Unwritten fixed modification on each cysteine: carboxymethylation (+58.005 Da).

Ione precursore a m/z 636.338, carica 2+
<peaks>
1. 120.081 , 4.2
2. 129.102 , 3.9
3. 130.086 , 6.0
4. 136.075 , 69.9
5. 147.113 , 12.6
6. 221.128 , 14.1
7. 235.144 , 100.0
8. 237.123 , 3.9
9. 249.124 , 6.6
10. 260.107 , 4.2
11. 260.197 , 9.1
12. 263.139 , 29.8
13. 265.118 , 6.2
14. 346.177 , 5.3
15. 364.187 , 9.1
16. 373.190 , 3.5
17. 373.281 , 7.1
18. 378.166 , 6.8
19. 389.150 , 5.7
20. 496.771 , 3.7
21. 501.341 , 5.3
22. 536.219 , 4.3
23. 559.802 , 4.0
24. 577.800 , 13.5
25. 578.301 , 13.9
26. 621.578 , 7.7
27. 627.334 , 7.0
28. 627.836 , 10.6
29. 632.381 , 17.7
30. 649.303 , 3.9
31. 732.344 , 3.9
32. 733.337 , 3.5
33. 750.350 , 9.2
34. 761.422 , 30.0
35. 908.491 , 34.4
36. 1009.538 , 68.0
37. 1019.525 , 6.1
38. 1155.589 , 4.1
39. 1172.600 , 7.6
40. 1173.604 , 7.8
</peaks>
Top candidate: VYTFEMQIIK [near certain]
Modifications: none
Elemental formula: C60H94N12O16S
Calculated monoisotopic mass: 1270.6631 Da
Intensity explained: 92%
Assignments: 120.081: F immonium | 129.102: y1-18 | 130.086: y1-17 | 136.075: Y immonium | 147.113: y1 | 221.128: internal TF-28 | 235.144: a2 | 237.123: internal YT-28 | 249.124: internal TF | 260.107: internal MQ | 260.197: y2 | 263.139: b2 | 265.118: internal YT | 346.177: b3-18 | 364.187: b3 | 373.190: internal MQI | 373.281: y3 | 378.166: internal TFE | 389.150: internal EMQ | 501.341: y4 | 536.219: internal FEMQ | 577.800: y9-18^2 | 578.301: y9-18^2 13C | 627.334: prec-18^2 | 627.836: prec-18^2 13C | 632.381: y5 | 761.422: y6 | 908.491: y7 | 1009.538: y8 | 1172.600: y9 | 1173.604: y9 13C

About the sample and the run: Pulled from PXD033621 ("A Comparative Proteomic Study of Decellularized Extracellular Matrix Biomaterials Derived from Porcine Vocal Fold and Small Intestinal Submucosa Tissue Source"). Sample source (organism): Sus scrofa. The sample: material: vocal fold; treatment: decellularized. The protein sample was treated with trypsin for digestion. Note that the instrument was Orbitrap Fusion.